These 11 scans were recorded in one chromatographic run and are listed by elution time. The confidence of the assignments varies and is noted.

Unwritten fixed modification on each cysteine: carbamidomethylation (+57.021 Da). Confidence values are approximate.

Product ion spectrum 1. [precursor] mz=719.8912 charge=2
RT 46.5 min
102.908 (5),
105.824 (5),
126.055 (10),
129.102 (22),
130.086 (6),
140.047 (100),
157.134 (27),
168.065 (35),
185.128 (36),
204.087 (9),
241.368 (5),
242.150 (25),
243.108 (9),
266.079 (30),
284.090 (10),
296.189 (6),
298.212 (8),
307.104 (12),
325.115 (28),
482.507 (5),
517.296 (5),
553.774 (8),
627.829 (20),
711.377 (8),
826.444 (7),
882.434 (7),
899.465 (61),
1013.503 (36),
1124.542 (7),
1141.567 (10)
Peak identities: y7 899.465, y8 +N 1013.503, y9 +Q 1141.567, y10(2+) +I 627.829, b2 +AI 185.128, b3 +I 298.212, y1-18 129.102, y1-17 130.086, y7-17 882.434, y9-17 1124.542, a2 157.134, prec-17(2+) 711.377, int IQ 242.150, int QN 243.108
Sequences that fit:
- AIIQNPNEQQRK - high
Modified residues: none
Protein match: Peptidase M24 domain-containing protein (NEMVEDRAFT_v1g171629, A7SKM1)
Organism: Nematostella vectensis

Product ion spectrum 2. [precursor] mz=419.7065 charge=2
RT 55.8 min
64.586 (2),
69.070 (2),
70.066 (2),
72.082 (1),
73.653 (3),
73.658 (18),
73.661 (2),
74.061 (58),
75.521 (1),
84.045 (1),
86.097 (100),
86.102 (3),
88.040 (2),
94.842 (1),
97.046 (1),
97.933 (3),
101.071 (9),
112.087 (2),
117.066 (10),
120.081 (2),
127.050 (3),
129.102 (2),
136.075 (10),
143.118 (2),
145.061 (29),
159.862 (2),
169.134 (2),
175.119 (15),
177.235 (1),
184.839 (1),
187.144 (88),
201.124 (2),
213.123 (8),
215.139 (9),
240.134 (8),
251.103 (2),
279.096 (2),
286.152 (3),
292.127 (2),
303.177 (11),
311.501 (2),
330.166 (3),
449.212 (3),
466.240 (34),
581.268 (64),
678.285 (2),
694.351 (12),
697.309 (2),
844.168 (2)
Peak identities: no ion series assigned
Sequences that fit: no confident match

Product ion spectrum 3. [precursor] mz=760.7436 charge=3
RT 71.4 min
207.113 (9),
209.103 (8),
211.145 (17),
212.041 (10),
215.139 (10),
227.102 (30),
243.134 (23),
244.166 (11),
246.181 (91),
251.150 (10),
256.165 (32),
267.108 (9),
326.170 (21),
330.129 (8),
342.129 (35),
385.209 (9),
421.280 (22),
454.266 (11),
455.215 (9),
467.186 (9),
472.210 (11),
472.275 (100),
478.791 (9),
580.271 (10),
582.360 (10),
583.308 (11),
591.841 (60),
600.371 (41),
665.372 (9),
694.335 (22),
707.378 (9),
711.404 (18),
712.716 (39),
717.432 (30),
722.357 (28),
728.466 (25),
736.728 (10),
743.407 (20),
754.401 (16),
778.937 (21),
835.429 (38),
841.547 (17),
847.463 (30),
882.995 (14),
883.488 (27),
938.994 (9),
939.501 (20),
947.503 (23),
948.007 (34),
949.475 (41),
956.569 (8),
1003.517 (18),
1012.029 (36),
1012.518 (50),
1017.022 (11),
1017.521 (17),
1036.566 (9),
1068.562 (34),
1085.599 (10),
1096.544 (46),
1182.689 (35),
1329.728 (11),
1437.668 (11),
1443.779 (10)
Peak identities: no ion series assigned
Sequences that fit: unidentified

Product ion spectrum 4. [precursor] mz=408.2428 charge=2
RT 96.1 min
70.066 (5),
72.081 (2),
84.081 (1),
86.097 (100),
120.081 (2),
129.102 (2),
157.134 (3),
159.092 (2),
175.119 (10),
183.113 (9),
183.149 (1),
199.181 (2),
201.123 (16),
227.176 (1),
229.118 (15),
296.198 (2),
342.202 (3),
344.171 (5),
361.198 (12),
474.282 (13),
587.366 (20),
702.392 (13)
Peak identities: y4 474.282, y5 +I 587.366, y6 +D 702.392, b2 +LD 229.118, b3 +I 342.202, y1-18 129.102, a2 201.123, Imm-K-17 84.081, Imm-L/I 86.097
Sequences that fit:
- LDIGRNK - very low

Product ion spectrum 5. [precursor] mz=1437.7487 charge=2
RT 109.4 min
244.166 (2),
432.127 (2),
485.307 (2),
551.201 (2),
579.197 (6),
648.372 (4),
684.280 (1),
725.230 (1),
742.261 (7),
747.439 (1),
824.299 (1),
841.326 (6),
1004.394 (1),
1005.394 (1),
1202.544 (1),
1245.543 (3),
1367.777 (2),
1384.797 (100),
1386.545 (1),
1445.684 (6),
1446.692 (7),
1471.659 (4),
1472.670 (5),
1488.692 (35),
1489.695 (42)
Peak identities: no ion series assigned
Sequences that fit: not identified

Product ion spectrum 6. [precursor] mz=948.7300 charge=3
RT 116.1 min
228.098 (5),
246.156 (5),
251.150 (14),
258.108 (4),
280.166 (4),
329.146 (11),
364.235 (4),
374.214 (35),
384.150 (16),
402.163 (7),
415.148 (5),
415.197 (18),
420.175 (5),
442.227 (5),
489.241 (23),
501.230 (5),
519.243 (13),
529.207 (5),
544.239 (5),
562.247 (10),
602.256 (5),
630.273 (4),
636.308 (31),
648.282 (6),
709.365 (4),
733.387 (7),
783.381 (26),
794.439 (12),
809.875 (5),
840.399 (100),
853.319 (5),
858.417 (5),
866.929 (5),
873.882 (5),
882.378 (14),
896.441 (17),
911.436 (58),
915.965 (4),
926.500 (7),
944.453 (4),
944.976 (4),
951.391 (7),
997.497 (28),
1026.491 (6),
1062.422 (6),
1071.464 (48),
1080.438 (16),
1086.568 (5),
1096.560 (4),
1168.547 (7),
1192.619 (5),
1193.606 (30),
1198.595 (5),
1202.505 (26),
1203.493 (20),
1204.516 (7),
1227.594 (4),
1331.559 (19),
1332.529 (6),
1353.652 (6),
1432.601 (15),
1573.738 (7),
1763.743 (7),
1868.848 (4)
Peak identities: no ion series assigned
Sequences that fit: no peptide assigned

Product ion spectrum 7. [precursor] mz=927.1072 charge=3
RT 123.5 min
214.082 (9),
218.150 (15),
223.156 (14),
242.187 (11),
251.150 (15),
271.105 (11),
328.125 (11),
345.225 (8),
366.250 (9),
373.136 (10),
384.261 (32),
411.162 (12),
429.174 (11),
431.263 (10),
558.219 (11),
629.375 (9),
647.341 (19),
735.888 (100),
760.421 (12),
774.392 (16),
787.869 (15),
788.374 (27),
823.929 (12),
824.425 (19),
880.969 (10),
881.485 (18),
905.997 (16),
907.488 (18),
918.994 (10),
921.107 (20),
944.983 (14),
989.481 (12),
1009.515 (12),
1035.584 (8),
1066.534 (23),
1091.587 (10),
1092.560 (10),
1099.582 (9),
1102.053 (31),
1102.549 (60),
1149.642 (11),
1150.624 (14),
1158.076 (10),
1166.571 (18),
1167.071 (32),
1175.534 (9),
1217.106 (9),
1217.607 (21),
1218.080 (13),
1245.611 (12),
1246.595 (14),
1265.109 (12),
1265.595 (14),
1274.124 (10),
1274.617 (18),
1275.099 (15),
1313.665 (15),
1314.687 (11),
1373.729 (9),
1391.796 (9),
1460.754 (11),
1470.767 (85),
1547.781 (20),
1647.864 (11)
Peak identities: y3 +LGR 345.225, y10 1175.534, y21(2+) 1265.109, b2 +HL 251.150, b8 989.481, b20(2+) 1218.080, b21(2+) +L 1274.617, b10-18 1246.595, b21-18(2+) 1265.595, a2 223.156, prec-18(3+) 921.107
Sequences that fit:
- HLDIFYAEFQNLLNDDKNEDLGR - very low

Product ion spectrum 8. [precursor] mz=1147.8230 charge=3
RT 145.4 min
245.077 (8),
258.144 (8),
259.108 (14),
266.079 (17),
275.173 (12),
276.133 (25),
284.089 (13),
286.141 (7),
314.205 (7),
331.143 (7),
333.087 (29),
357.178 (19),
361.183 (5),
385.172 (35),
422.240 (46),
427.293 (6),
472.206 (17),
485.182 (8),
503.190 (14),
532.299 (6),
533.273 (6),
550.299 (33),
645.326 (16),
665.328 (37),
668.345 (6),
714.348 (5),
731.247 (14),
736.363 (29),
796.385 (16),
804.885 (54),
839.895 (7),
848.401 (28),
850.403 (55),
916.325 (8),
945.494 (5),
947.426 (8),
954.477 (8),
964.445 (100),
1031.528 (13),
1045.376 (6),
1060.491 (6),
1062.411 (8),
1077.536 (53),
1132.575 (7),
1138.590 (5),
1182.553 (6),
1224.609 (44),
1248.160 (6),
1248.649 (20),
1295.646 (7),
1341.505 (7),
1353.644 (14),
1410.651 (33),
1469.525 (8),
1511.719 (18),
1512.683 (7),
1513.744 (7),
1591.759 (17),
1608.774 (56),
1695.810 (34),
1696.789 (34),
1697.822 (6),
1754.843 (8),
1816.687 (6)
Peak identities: no ion series assigned
Sequences that fit: not identified

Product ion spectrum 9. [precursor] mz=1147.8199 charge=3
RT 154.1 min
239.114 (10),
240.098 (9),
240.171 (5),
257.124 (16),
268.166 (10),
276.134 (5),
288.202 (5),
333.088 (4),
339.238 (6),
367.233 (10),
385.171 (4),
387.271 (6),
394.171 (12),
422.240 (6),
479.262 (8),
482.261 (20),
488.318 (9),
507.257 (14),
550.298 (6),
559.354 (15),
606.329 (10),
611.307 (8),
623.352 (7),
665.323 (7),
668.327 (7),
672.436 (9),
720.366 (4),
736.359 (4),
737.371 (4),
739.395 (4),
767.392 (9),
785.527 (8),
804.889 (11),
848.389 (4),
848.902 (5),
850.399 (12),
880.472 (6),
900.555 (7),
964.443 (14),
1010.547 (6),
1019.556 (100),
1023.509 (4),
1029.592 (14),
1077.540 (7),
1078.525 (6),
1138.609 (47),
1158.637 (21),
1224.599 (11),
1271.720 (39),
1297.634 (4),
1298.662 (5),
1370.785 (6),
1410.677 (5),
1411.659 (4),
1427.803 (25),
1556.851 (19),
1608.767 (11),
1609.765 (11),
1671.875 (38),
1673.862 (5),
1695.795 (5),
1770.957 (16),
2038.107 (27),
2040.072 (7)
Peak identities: no ion series assigned
Sequences that fit: none found
Seems to contain ions of: QQPGLVDEGVLEEDIIATVLR (2+), giving b2 257.124, y2 288.202, y3 387.271, y4 488.318, y5 559.354, b6 623.352, y6 672.436, y7 785.527, y8 900.555, b10 1023.509, y9 1029.592, y10 1158.637, y11 1271.720, y12 1370.785, y13 1427.803, y14 1556.851, y15 1671.875, y16 1770.957, y19 2038.107

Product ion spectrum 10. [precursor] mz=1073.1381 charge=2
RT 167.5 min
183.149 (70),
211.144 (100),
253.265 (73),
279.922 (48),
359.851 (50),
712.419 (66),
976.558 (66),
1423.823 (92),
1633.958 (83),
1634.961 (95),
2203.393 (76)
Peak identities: y13 1423.823, y13(2+) 712.419, y15 +PL 1633.958, y15+i 1634.961
Sequences that fit:
- TSPLIPLPPPLYAALNNILK - low

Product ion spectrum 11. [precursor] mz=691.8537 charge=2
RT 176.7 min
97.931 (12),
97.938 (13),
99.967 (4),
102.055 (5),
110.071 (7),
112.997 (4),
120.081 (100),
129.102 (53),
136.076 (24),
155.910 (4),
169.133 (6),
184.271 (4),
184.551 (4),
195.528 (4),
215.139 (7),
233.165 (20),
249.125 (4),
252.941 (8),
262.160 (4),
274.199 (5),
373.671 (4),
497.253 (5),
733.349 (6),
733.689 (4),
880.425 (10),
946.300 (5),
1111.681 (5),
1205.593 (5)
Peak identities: no ion series assigned
Sequences that fit: unknown

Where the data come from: The biological source of the sample is Nematostella vectensis. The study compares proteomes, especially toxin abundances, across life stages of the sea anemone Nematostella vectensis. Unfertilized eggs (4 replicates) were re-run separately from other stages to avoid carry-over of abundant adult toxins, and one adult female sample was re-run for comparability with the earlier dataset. Eggs dejellied with cysteine; lysis in 8 M urea/ammonium bicarbonate, DTT/iodoacetamide, trypsin digestion, C18 StageTip desalting; nanoUHPLC 180-min gradient on 50 cm PepMap C18, Q Exactive Plus, data-dependent top-15 HCD. The sample was digested using trypsin. Dissociation method: HCD.